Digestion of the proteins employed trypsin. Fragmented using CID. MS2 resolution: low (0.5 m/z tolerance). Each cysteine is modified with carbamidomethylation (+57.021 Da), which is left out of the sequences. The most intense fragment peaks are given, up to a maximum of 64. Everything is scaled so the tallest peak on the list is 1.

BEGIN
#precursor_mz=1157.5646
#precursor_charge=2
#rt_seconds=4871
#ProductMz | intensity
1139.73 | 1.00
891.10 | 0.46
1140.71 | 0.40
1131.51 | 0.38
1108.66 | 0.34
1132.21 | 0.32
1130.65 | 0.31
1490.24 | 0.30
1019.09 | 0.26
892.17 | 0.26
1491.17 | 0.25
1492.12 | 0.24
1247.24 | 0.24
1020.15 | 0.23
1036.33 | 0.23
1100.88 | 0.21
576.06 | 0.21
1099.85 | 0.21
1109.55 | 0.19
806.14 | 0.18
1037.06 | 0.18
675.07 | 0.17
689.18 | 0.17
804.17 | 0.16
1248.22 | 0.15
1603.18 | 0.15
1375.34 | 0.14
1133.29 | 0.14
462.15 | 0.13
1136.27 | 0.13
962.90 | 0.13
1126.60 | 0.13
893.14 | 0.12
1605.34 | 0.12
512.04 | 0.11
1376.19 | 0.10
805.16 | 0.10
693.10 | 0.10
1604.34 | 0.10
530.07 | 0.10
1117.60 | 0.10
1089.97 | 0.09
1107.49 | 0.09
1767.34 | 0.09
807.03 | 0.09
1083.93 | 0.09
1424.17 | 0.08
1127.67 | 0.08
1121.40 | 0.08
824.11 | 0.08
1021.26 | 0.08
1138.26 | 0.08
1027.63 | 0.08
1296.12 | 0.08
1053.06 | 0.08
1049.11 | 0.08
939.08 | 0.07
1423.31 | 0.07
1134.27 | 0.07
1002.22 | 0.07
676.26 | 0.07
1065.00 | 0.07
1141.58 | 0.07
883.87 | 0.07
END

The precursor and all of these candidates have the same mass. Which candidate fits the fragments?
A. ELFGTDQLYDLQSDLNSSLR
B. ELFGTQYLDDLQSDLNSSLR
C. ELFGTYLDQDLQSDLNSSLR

C: ELFGTYLDQDLQSDLNSSLR.

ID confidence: 99%
Ion assignments: y4 462.15, y5 576.06, y6 689.18, y7 804.17, y8 891.10, y9 1019.09, y10 1132.21, y11 1247.24, y12 1375.34, y13 1490.24, y15^2+ 883.87, y17^2+ 962.90, y18^2+ 1036.33, b7 824.11, b8 939.08, b12 1423.31, y9-NH3 1002.22, b5-H2O 530.07, b6-H2O 693.10, b7-H2O 806.14, b9-H2O 1049.11, y7 M+1 805.16, b7-H2O M+1 807.03, y8 M+1 892.17, y10 M+1 1133.29, y11 M+1 1248.22, y12 M+1 1376.19, y13 M+1 1491.17